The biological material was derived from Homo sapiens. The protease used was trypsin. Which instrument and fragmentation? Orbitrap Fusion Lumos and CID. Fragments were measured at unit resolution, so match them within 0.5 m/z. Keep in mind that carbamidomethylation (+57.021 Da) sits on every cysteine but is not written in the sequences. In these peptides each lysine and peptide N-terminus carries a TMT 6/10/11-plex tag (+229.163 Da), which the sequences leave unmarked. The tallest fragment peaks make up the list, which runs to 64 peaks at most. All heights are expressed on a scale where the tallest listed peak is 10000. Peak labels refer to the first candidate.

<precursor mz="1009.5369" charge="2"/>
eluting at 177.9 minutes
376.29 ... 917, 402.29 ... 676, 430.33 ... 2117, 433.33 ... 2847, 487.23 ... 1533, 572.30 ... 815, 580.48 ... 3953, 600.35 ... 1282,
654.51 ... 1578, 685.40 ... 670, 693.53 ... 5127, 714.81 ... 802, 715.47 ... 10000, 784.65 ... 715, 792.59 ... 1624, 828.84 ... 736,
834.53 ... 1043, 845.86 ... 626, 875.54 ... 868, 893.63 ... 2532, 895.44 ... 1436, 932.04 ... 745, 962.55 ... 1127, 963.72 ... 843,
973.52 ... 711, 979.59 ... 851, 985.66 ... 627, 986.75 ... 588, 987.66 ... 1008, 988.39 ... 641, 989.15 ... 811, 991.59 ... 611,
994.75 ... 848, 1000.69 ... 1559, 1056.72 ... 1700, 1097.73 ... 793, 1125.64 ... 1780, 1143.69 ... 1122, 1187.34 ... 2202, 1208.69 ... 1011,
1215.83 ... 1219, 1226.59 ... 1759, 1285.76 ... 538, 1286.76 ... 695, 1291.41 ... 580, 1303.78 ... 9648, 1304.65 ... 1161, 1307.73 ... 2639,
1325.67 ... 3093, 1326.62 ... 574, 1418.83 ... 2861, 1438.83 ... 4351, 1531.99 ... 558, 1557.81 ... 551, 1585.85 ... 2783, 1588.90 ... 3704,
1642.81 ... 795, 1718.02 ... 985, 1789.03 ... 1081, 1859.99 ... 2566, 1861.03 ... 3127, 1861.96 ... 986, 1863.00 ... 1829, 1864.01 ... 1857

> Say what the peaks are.
* 715.47 = b5
* 1303.78 = y9
* 693.53 = y4
* 1438.83 = b11
* 580.48 = y3
* 1588.90 = y12
* 1325.67 = b10
* 1418.83 = y10
* 433.33 = y2
* 1585.85 = b12
* 1307.73 = b10-H2O
* 893.63 = y6
* 430.33 = b2
* 1125.64 = b8
* 1226.59 = b9
* 1056.72 = y7
* 792.59 = y5
* 1000.69 = precursor-H2O++
* 487.23 = b3
* 600.35 = b4
* 1304.65 = y9 iso1
* 962.55 = b7
* 1143.69 = y8
* 1208.69 = b9-H2O
* 1718.02 = y13
* 376.29 = y1
* 875.54 = b6
* 963.72 = b7 iso1
* 572.30 = y8++ or a4
* 1642.81 = b13
* 1097.73 = a8
* 1286.76 = y9-NH3
* 402.29 = a2
* 1326.62 = b10 iso1
* 1531.99 = y11
* 1557.81 = a12
* 1285.76 = y9-H2O

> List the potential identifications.
1. AEGLDCSYTVLFGK - secure, 99%

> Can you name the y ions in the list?
y1, y2, y3, y4, y5, y6, y7, y8, y9, y10, y11, y12 and y13.

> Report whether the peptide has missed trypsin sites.
Missed sites: 0.